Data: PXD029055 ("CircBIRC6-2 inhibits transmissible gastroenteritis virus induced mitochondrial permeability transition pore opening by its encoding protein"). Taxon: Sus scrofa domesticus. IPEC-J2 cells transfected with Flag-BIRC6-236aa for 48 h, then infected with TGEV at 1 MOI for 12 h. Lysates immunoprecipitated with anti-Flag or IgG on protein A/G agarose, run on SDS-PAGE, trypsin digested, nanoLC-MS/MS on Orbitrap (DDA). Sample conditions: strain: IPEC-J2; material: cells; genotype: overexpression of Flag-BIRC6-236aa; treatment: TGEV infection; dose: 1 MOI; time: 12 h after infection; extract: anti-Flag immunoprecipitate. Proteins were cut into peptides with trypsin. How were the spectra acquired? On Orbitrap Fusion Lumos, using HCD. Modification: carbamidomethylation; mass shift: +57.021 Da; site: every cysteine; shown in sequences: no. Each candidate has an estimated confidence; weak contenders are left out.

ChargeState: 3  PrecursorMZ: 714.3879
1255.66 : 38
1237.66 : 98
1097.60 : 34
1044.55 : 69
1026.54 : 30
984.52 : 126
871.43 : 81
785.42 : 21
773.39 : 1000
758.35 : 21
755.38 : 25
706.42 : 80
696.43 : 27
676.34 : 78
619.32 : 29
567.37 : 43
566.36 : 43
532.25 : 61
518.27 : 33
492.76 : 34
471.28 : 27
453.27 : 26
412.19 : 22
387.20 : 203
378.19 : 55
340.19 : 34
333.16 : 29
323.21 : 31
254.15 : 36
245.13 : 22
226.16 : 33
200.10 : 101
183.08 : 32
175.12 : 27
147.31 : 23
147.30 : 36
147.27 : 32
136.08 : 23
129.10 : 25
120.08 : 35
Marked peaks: 175.12 y1 +R, 518.27 y5, 619.32 y6 +T, 676.34 y7 +G, 773.39 y8 +P, 387.20 y8^2, 1044.55 y11 +GTI, 200.10 b2 +AQ, 532.25 b5 +FGQ, 758.35 b7 +PE, 871.43 b8 +I, 984.52 b9 +L, 1097.60 b10 +L, 1255.66 b12 +GT, 755.38 y8-H2O, 378.19 y8-H2O^2, 1026.54 y11-H2O, 183.08 b2-NH3, 1237.66 b12-H2O, 333.16 int. QFG, 340.19 int. PEI, 412.19 int. GQPE, 453.27 int. PEIL, 566.36 int. PEILL, 120.08 F immonium
Putative peptide: AQFGQPEILLGTIPGTGGTQR 99%
Elemental formula: C94H153N27O30
Observed mass: 2140.142 Da
Order taken from the database: A1-Q2, F3-Q5, P6-E7, G11-T12, G17-Q20